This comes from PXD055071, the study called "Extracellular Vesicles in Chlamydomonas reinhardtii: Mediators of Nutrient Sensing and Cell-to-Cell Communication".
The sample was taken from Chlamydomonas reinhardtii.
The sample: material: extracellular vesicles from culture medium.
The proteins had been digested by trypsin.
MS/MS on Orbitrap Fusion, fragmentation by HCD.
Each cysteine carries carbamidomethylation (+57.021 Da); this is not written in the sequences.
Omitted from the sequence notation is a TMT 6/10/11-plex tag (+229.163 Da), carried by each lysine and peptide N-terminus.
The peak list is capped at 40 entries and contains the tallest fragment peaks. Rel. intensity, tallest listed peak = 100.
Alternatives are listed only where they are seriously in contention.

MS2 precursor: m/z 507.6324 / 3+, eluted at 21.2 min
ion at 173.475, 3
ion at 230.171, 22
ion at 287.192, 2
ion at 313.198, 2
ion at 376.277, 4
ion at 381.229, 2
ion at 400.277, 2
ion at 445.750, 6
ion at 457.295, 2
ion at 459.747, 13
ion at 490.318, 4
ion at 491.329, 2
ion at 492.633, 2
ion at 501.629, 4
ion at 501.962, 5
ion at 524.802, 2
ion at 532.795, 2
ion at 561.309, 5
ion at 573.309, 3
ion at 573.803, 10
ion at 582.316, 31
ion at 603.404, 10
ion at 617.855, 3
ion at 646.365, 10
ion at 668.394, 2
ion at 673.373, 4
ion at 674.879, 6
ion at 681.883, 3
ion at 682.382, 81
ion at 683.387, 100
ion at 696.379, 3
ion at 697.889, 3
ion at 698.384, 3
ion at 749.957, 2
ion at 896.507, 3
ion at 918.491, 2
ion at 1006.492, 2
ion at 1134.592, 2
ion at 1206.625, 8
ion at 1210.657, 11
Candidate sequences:
* GLGPGGVELNK + a sodium ion in place of a proton (+21.982 Da) (site open) (confidence 40%)
Observed mass: 1519.875 Da
Interpreted peaks:
- intact tag, 230.171
- b1, 287.192
- y1, 376.277
- b2, 400.277
- b3, 457.295
- y2, 490.318
- precursor-H2O+++, 501.629
- precursor-NH3+++, 501.962
- y8++, 532.795
- y9++, 561.309
- y3, 603.404
- y10++, 617.855
- b6, 668.394
- b8, 918.491